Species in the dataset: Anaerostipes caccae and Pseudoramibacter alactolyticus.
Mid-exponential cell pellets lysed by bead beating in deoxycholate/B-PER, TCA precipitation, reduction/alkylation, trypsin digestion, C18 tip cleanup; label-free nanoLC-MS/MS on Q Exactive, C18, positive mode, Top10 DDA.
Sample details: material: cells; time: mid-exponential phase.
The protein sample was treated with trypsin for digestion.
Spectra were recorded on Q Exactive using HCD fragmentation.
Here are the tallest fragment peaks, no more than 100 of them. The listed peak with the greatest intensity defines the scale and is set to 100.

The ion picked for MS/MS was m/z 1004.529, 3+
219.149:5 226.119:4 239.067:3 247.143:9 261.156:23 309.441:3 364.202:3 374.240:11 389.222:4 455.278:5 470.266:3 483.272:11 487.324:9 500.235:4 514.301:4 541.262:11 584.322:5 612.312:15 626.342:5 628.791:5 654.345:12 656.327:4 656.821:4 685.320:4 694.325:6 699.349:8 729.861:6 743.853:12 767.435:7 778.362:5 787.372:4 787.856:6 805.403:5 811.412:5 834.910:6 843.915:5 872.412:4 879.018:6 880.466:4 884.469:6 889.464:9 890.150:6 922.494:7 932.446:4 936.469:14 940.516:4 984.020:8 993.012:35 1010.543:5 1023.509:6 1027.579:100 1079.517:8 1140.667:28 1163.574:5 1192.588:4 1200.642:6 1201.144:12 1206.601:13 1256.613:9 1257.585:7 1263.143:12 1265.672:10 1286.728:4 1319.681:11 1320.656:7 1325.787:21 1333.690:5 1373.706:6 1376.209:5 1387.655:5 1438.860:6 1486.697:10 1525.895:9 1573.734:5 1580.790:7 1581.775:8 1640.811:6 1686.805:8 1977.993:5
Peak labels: y10 at 1027.579 | b18^2 at 993.012 | y11 at 1140.667 | y2 at 261.156 | y13 at 1325.787 | b5 at 612.312 | b17^2 at 936.469 | b23^2 at 1206.601 | b24^2 at 1263.143 | y23^2 iso1 at 1201.144 | b13^2 at 743.853 | b25^2 at 1319.681 | y3 at 374.240 | int PSGGEL at 541.262 | b4 at 483.272 | b13 at 1486.697 | y15 at 1525.895 | b11 at 1256.613 | y25^3 at 889.464 | y4 at 487.324 | b2 at 247.143 | b15 at 1686.805 | b6 at 699.349 | b18-18^2 at 984.020 | y26^3 at 922.494 | b12^2 at 694.325 | y23^2 at 1200.642 | b15-18^2 at 834.910 | b8 at 884.469 | y14 at 1438.860 | y10-17 at 1010.543 | b26^2 at 1376.209 | y25^2 at 1333.690 | a4 at 455.278 | b14 at 1573.734 | b14-18^2 at 778.362 | b15^2 at 843.915 | b12 at 1387.655 | b11^2 at 628.791 | a5 at 584.322 | a2 at 219.149 | b14^2 at 787.372 | y10^2 at 514.301 | b12-18^2 at 685.320 | b16^2 at 872.412
Best candidate: FVVHESGKQEDMVSLGKLPSGGELLINK (90%)
Mods: none | Elemental formula: C133H219N35O42S | Monoisotopic mass: 3010.5798 Da | Bond coverage: 18 of 27 | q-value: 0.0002 | From protein: Uncharacterized protein (ANACAC_01344, B0MCQ2) | Organism: Anaerostipes caccae | Observed mass: 3010.565 Da